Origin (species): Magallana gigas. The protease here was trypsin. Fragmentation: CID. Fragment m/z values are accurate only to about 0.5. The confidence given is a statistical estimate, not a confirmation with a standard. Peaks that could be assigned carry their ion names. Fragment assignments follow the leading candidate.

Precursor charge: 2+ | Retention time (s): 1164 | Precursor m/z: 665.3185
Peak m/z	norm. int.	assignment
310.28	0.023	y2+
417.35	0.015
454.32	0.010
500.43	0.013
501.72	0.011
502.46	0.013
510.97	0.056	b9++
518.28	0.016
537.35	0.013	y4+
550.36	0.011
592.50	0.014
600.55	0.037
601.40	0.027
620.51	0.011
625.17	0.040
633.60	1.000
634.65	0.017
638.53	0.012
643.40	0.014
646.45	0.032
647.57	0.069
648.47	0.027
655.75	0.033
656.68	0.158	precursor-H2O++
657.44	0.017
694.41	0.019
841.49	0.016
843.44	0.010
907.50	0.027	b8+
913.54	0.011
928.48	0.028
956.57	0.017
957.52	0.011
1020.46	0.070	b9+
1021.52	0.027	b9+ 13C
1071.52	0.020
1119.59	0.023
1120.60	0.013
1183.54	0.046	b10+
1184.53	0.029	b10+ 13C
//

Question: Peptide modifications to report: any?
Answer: Yes. To report: oxidation on M5.

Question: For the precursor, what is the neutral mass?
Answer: That works out to 1328.622 Da: (m/z − 1.00728) × 2.

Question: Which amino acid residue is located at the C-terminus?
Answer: Lysine, K.

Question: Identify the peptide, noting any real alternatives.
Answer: RMETM[Oxidation]AGNLYK
Confidence in the match: firm, 99%

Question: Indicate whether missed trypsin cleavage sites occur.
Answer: Missed after R1; count 1.